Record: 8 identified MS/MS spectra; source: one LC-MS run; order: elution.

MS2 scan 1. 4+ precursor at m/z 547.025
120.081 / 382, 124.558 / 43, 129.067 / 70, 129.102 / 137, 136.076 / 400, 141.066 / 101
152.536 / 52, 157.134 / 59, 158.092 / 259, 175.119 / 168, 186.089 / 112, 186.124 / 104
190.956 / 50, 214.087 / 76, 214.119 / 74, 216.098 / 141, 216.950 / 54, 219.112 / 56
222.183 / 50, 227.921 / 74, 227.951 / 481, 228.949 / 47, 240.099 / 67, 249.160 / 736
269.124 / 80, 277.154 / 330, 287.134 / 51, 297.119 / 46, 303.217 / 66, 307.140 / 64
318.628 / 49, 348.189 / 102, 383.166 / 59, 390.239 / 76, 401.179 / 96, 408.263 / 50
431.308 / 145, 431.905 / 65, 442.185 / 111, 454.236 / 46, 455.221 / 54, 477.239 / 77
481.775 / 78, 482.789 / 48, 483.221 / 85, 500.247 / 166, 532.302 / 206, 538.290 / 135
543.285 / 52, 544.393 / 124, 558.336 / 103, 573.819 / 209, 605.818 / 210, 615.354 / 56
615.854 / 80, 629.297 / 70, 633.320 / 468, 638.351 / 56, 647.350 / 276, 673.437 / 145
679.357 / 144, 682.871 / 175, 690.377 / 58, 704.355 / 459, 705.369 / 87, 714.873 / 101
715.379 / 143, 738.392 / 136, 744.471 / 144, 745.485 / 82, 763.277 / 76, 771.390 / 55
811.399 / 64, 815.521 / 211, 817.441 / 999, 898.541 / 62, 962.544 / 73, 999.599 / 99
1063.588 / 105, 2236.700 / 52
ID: NATNVEQAFM[Oxidation]TM[Oxidation]AAEIKKR
Confidence: firm
Peak assignments: 120.081 = imm(F), 647.350 = y11-CH4SO++, 158.092 = a2+, 815.521 = y7+, 605.818 = y10++, 573.819 = y10-CH4SO++, 532.302 = y9++, 682.871 = y12-CH4SO++, 175.119 = y1+, 500.247 = b5+, 673.437 = y5+, 431.308 = y3+, 744.471 = y6+, 679.357 = y11++, 715.379 = y12++ M+1, 544.393 = y4+, 186.089 = b2+, 1063.588 = y9+, 714.873 = y12++, 999.599 = y9-CH4SO+, 401.179 = b4+, 483.221 = b5-NH3+, 269.124 = b3-H2O+, 481.775 = y8++, 962.544 = y8+, 629.297 = b6+, 303.217 = y2+, 383.166 = b4-H2O+, 287.134 = b3+, 408.263 = y7++

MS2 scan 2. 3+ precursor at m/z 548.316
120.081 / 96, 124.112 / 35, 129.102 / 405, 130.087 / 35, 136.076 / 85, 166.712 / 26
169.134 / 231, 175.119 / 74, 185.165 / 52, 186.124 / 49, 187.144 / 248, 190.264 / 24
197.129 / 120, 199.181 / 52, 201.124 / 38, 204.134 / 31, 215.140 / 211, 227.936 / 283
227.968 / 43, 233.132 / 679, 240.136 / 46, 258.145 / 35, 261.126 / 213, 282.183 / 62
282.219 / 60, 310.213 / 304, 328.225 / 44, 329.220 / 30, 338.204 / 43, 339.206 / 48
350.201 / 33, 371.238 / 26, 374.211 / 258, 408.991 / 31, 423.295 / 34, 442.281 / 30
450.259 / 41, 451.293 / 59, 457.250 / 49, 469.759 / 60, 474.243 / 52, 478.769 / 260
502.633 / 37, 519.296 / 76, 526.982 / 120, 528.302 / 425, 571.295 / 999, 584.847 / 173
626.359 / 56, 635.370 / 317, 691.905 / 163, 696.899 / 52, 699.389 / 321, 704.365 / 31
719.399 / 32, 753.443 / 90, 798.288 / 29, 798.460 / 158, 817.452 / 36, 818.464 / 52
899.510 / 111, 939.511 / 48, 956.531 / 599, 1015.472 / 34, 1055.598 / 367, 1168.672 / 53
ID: M[Oxidation]LITIVGTVKPNANR
Confidence: firm
Peak assignments: 571.295 = y5+, 233.132 = a2+, 956.531 = y9+, 528.302 = y10++, 1055.598 = y10+, 699.389 = y6+, 635.370 = y12++, 310.213 = b3-CH4SO+, 478.769 = y9++, 374.211 = b3+, 187.144 = internal-IT-CO, 261.126 = b2+, 215.140 = internal-IT, 584.847 = y11++, 691.905 = y13++, 798.460 = y7+, 197.129 = b2-CH4SO+, 526.982 = precursor-CH4SO+++, 899.510 = y8+, 519.296 = y10-H2O++, 175.119 = y1+, 469.759 = y9-H2O++, 626.359 = y12-H2O++, 1168.672 = y11+, 474.243 = y4+, 457.250 = b4-H2O+, 939.511 = y9-NH3+, 240.136 = internal-VGT-H2O, 328.225 = internal-LIT, 450.259 = y8++, 201.124 = internal-TV, 258.145 = internal-VGT, 350.201 = y6++, 329.220 = internal-TVK

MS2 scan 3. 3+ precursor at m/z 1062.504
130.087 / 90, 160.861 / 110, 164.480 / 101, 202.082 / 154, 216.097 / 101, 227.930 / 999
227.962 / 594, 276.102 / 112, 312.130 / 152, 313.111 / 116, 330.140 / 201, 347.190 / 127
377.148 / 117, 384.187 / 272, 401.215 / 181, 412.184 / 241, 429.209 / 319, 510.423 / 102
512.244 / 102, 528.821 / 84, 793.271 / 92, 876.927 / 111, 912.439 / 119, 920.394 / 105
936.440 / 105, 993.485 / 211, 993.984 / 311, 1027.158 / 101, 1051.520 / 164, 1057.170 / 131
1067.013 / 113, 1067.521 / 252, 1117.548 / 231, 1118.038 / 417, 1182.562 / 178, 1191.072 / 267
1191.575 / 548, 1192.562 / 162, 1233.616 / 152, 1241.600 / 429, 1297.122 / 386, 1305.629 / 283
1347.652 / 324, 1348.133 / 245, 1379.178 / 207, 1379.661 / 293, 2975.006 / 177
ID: AGSNVM[Oxidation]QTFTFYASEDKLENRGNYVAEK
Confidence: good
Peak assignments: 1191.575 = y20++ M+1, 1241.600 = y21++, 1297.122 = y22-NH3++, 429.209 = b5+, 993.984 = y17++ M+1, 1305.629 = y22++, 1191.072 = y20++, 1067.521 = y18++ M+1, 412.184 = b5-NH3+, 1117.548 = y19++, 993.485 = y17++, 330.140 = b4+, 401.215 = a5+, 1182.562 = y20-NH3++, 312.130 = b4-H2O+, 347.190 = y3+, 377.148 = internal-M[Oxidation]QT, 313.111 = b4-NH3+, 1067.013 = y18++, 512.244 = b6-CH4SO+, 216.097 = b3+, 130.087 = y1-NH3+

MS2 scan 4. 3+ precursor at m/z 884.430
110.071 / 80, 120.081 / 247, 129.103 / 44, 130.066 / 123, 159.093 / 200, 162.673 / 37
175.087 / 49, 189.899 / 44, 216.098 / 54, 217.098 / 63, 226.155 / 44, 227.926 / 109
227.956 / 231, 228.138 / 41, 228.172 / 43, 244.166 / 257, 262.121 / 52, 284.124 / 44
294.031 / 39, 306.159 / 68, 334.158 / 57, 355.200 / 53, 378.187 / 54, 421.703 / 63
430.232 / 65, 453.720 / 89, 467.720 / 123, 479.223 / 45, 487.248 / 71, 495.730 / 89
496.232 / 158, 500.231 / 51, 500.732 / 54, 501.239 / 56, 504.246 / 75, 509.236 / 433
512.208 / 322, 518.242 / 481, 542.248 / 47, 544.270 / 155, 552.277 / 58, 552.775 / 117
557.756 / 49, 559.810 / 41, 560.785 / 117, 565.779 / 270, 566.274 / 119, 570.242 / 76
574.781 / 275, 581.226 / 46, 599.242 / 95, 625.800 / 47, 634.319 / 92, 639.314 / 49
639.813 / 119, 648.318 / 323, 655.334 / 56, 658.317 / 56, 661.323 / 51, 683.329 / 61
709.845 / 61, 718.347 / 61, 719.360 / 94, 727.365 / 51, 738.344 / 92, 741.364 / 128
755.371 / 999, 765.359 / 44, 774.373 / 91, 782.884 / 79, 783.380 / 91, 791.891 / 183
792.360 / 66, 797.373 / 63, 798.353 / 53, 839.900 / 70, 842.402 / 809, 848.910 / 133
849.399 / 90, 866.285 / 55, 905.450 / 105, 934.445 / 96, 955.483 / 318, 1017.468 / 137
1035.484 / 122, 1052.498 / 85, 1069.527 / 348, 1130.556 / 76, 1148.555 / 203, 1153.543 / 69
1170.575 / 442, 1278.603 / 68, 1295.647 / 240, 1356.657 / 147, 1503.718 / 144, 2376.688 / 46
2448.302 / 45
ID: FNGGGHINHTIFWTNLSPNGGGEPK
Confidence: firm
Peak assignments: 755.371 = y8+, 842.402 = y9+, 518.242 = b10++, 1170.575 = y12+, 509.236 = b10-H2O++, 1069.527 = y11+, 648.318 = b12++, 512.208 = internal-PNGGGE, 955.483 = y10+, 574.781 = b11++, 565.779 = b11-H2O++, 244.166 = y2+, 120.081 = imm(F), 1295.647 = b12+, 1148.555 = b11+, 159.093 = imm(W), 791.891 = b14++, 544.270 = y6+, 1356.657 = y13+, 1503.718 = y14+, 1017.468 = b10-H2O+, 848.910 = b15++, 741.364 = b13++, 467.720 = b9++, 1035.484 = b10+, 639.813 = b12-NH3++, 566.274 = b11-NH3++, 905.450 = b16++, 934.445 = b9+, 738.344 = y8-NH3+, 783.380 = b14-NH3++, 1052.498 = y11-NH3+, 110.071 = imm(H), 782.884 = b14-H2O++, 1130.556 = b11-H2O+, 570.242 = b6+, 487.248 = y5+, 839.900 = b15-H2O++, 1153.543 = y12-NH3+, 306.159 = internal-FW-CO, 1278.603 = b12-NH3+, 430.232 = y4+, 797.373 = b8+, 421.703 = y9++, 683.329 = b7+, 334.158 = internal-FW, 658.317 = y7+, 655.334 = a7+, 216.098 = internal-TN, 378.187 = y8++, 355.200 = y3-H2O+, 262.121 = b2+, 639.314 = b12-H2O++, 542.248 = a6+, 284.124 = internal-GEP, 129.103 = y1-H2O+, 226.155 = y2-H2O+

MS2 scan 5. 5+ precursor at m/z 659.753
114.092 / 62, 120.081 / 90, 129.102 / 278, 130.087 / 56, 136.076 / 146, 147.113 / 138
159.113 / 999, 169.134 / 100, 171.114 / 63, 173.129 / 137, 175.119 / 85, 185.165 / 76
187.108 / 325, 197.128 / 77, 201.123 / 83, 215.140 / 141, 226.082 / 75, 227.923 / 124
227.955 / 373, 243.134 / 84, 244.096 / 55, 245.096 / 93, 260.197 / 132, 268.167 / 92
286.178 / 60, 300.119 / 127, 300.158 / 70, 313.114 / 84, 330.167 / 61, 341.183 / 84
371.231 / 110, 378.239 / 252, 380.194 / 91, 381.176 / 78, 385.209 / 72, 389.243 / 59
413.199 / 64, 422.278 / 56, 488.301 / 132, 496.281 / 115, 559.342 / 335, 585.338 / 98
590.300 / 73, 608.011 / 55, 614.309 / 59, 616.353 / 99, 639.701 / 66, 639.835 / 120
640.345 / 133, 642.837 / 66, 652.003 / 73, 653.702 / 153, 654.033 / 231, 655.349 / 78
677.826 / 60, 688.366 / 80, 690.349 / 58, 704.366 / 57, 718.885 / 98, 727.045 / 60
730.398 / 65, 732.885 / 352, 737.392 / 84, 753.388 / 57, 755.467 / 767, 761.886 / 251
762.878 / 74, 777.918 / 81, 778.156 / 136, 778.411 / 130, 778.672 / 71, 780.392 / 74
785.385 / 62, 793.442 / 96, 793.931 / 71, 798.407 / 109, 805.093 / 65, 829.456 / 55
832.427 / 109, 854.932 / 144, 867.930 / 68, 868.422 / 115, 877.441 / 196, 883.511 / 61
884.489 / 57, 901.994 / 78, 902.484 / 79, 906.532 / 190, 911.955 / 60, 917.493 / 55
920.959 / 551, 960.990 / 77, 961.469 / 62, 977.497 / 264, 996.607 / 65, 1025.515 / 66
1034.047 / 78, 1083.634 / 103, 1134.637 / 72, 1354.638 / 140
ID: SVVLM[Oxidation]SHLGRPDGVPM[Oxidation]PDKYSLQPVAVELK
Confidence: good
Peak assignments: 159.113 = a2+, 755.467 = y7+, 732.885 = b14++, 559.342 = y5+, 187.108 = b2+, 129.102 = y1-H2O+, 378.239 = y7++, 136.076 = imm(Y), 854.932 = b16++, 147.113 = y1+, 488.301 = y4+, 260.197 = y2+, 496.281 = internal-PVAVE, 371.231 = y3-H2O+, 1083.634 = y10+, 268.167 = b3-H2O+, 341.183 = internal-PDK, 793.931 = y14++, 300.158 = internal-AVE, 996.607 = y9+, 883.511 = y8+, 286.178 = b3+, 389.243 = y3+, 704.366 = internal-PDKYSL, 130.087 = y1-NH3+

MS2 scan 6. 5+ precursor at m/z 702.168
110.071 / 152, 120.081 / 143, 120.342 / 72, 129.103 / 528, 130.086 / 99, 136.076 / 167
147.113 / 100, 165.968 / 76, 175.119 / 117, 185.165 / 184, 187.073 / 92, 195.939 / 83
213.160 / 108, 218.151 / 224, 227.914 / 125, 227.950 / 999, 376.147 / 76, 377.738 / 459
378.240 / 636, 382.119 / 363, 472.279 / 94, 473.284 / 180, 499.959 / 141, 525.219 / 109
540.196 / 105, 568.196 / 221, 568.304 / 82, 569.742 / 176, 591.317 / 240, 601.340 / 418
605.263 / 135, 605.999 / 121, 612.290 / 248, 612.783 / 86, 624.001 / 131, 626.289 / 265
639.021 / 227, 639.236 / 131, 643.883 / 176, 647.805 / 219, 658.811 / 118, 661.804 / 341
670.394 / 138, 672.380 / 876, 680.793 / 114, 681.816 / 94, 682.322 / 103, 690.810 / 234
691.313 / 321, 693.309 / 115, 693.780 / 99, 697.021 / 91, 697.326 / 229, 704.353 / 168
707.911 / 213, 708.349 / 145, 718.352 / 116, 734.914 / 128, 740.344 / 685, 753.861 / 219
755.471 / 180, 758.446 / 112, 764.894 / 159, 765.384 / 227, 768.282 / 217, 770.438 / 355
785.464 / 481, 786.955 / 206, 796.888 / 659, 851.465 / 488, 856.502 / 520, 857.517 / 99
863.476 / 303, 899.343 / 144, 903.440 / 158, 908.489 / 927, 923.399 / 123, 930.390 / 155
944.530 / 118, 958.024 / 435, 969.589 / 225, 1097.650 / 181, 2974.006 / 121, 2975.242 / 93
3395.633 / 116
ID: VKLERPVVHIDQTGENVLVETLNHEM[Oxidation]YEAK
Confidence: good
Peak assignments: 908.489 = b16++, 740.344 = y12++, 796.888 = y13++, 129.103 = y1-H2O+, 851.465 = b15++, 958.024 = b17++, 691.313 = y11++ M+1, 626.289 = y10++, 690.810 = y11++, 639.021 = b17+++, 218.151 = y2+, 707.911 = b12++, 786.955 = b14++, 643.883 = b11++, 136.076 = imm(Y), 903.440 = y15++, 110.071 = imm(H), 708.349 = y12-CH4SO++, 923.399 = y7+, 605.999 = b16+++, 658.811 = y11-CH4SO++, 758.446 = b13++, 682.322 = y11-H2O++ M+1, 147.113 = y1+, 130.086 = y1-NH3+, 681.816 = y11-H2O++, 472.279 = b12+++

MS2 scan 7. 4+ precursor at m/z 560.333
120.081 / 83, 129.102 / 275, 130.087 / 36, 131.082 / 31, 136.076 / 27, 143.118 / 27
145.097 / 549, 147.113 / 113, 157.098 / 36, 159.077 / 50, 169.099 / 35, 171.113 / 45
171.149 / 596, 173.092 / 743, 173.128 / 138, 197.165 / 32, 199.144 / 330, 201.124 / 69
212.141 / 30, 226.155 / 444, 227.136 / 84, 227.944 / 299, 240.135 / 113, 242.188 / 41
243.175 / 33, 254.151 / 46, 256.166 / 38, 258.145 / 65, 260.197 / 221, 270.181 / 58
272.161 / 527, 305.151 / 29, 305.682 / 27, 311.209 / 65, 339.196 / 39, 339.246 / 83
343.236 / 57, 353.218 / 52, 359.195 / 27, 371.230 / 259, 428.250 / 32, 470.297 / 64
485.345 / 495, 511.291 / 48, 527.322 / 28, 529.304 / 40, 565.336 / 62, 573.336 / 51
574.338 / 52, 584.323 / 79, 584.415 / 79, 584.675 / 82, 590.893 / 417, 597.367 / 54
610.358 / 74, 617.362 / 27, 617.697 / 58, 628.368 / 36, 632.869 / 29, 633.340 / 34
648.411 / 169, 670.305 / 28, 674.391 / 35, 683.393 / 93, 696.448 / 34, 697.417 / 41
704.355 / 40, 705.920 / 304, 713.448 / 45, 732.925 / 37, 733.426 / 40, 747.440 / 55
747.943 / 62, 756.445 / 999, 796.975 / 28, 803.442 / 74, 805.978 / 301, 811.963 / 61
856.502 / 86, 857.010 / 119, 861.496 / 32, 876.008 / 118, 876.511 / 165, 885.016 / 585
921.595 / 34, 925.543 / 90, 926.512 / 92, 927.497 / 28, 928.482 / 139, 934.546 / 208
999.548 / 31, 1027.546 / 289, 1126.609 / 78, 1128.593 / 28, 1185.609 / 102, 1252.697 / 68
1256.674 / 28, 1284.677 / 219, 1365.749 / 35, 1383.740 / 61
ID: TAVVVGTVTDDVRVLEVPKLK
Confidence: firm
Peak assignments: 756.445 = y13++, 173.092 = b2+, 171.149 = internal-VV-CO, 885.016 = y16++, 145.097 = a2+, 272.161 = b3+, 485.345 = y4+, 226.155 = internal-PK, 590.893 = y10++, 199.144 = internal-VV, 705.920 = y12++, 805.978 = y14++, 129.102 = y1-H2O+, 371.230 = b4+, 260.197 = y2+, 934.546 = y17++, 648.411 = y11++, 876.511 = y16-H2O++ M+1, 173.128 = internal-TV-CO, 857.010 = y15++ M+1, 876.008 = y16-H2O++, 147.113 = y1+, 240.135 = internal-VGT-H2O, 925.543 = y17-H2O++, 856.502 = y15++, 584.415 = y5+, 610.358 = b7-H2O+, 201.124 = internal-TV, 258.145 = internal-VGT, 470.297 = b5+, 747.943 = y13-H2O++ M+1, 270.181 = internal-AVV, 343.236 = a4+, 747.440 = y13-H2O++, 353.218 = b4-H2O+, 159.077 = internal-GT, 254.151 = b3-H2O+, 171.113 = internal-AV, 242.188 = y2-H2O+, 256.166 = internal-VVG, 157.098 = internal-VG, 130.087 = y1-NH3+, 628.368 = b7+, 243.175 = y4++, 131.082 = internal-GT-CO, 796.975 = y14-H2O++, 527.322 = b6+, 359.195 = internal-GTVT, 143.118 = internal-AV-CO

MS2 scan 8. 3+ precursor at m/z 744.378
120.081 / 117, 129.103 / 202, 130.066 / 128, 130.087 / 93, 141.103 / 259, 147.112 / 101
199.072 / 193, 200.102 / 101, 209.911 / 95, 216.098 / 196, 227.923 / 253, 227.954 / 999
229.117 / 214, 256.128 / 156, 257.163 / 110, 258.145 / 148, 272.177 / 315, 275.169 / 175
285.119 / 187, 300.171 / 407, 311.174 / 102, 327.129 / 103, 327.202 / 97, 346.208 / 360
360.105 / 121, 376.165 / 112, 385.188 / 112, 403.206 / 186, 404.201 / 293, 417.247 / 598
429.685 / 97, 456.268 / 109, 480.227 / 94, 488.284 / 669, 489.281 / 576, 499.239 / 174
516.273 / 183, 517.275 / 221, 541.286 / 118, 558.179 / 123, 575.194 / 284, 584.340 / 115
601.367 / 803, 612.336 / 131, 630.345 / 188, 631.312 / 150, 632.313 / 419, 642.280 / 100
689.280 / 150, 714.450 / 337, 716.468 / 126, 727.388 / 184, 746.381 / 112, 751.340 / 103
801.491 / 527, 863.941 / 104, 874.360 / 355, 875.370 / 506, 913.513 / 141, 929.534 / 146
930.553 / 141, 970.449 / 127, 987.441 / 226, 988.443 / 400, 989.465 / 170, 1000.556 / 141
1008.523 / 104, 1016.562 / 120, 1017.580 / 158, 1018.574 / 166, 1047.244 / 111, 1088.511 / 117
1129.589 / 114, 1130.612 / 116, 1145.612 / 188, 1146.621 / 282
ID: IWSQDEDIVESQSILAAAQK
Confidence: firm
Peak assignments: 601.367 = y6+, 488.284 = y5+, 417.247 = y4+, 801.491 = y8+, 300.171 = b2+, 346.208 = y3+, 874.360 = b7+, 714.450 = y7+, 272.177 = a2+, 987.441 = b8+, 129.103 = y1-H2O+, 1145.612 = y11+, 275.169 = y2+, 258.145 = y2-NH3+, 929.534 = y9+, 360.105 = internal-DED, 1016.562 = y10+, 584.340 = y6-NH3+, 257.163 = y2-H2O+, 456.268 = y9-H2O++, 147.112 = y1+, 327.202 = internal-LAAA, 130.087 = y1-NH3+

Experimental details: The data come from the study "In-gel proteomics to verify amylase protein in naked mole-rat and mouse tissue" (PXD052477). Organisms in this study: Mus musculus and Heterocephalus glaber. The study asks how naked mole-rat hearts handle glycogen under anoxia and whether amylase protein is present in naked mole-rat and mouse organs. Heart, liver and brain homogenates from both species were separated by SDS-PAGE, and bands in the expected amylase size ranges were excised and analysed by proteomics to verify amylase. Recorded for this sample: extract: in-gel tryptic digest. The digestion used trypsin. Instrument used: Orbitrap Exploris 480. Fragmentation used: HCD.